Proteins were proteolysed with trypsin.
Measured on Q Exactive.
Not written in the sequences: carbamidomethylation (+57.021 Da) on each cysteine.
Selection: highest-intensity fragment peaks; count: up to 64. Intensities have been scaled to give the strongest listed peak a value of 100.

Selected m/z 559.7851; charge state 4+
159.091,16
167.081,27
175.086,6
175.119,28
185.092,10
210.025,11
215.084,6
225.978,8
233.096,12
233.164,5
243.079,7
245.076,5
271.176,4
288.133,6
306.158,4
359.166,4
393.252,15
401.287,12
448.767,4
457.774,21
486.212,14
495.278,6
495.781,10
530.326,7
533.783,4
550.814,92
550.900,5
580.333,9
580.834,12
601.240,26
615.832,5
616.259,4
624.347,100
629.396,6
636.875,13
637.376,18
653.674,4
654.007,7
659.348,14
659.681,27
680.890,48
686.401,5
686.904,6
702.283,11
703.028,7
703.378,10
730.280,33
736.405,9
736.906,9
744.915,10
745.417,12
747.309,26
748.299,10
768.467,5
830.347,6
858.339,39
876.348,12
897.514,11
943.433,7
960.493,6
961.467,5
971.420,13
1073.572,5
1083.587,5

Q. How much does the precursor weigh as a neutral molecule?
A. In daltons, 2235.111, from (m/z − 1.00728) × 4.

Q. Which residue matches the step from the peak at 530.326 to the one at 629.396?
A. The difference is 99.070, which corresponds to valine (V), residue mass 99.068.

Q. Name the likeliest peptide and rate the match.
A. EMSRDEQLFWERVELIR
Estimated probability: 0.99

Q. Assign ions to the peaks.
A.
159.091: imm(W)
175.119: y1
233.096: a2
243.079: b2-H2O
245.076: internal DE
271.176: y2-NH3
359.166: internal SRD
393.252: y6^2
401.287: y3
448.767: y7-H2O^2
457.774: y7^2
486.212: b4-H2O
530.326: y4
550.814: y8^2
601.240: b5-H2O
615.832: y9-NH3^2
624.347: y9^2
629.396: y5
659.348: y15^3
659.681: y15^3 M+1
680.890: y10^2
703.028: y16^3
730.280: b6-H2O
736.405: y11-NH3^2
736.906: y11-NH3^2 M+1
744.915: y11^2
745.417: y11^2 M+1
768.467: y6-NH3
858.339: b7-H2O
876.348: b7
897.514: y7-NH3
971.420: b8-H2O
1083.587: y8-NH3